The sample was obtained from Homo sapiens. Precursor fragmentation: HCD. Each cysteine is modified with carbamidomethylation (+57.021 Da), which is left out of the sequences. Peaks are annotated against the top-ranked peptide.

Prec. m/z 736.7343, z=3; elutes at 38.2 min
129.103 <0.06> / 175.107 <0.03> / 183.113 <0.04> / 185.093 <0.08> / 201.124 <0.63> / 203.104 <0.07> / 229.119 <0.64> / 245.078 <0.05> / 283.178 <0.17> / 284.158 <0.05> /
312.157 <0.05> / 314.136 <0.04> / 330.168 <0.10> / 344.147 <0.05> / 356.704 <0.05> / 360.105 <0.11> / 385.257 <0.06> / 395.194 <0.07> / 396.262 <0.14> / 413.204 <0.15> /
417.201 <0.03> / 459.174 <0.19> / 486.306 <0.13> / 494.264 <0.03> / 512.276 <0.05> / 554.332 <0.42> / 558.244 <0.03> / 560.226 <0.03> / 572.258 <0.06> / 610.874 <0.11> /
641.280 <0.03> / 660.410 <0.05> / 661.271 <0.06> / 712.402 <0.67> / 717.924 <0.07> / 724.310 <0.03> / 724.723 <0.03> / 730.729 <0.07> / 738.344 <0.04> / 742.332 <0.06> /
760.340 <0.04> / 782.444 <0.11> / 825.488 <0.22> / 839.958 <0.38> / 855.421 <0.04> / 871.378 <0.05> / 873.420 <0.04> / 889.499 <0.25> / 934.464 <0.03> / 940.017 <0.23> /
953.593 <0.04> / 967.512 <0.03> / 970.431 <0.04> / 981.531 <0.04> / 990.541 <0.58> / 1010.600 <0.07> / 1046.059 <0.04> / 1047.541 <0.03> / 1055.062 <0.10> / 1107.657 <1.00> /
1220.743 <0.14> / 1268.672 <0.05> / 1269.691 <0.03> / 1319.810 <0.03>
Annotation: 385.257 (y(3) +PLR) | 486.306 (y(4) +T) | 712.402 (y(6) +PE) | 356.704 (y(6)(2+)) | 825.488 (y(7) +L) | 1010.600 (y(9) +GK) | 1107.657 (y(10) +P) | 554.332 (y(10)(2+)) | 1220.743 (y(11) +L) | 610.874 (y(11)(2+)) | 1319.810 (y(12) +V) | 660.410 (y(12)(2+)) | 717.924 (y(13)(2+) +D) | 782.444 (y(14)(2+) +E) | 839.958 (y(15)(2+) +D) | 889.499 (y(16)(2+) +V) | 940.017 (y(17)(2+) +T) | 990.541 (y(18)(2+) +T) | 1055.062 (y(19)(2+) +E) | 229.119 (b(2) +VE) | 330.168 (b(3) +T) | 981.531 (y(18)-H2O(2+)) | 1046.059 (y(19)-H2O(2+)) | 312.157 (b(3)-H2O) | 413.204 (b(4)-H2O) | 512.276 (b(5)-H2O) | 871.378 (b(8)-H2O) | 201.124 (a(2)) | 730.729 (prec-H2O(3+)) | 175.107 (int(TT-CO)) | 185.093 (int(TT-H2O)) | 203.104 (int(TT)) | 245.078 (int(DE)) | 283.178 (int(PGK)) | 344.147 (int(VDE)) | 360.105 (int(DED)) | 396.262 (int(LPGK)) | 417.201 (int(TTVD)) | 459.174 (int(VDED))
ID: VETTVDEDVLPGKLPETPLR (near certain)
Modifications: none
Bond coverage: 15 of 19
Protein: Glycoprotein integral membrane protein 1 (GINM1, Q9NU53)
Position in protein: 212-231
Order not fixed by the main ion series: G12-K13, P15-E16, P18-R20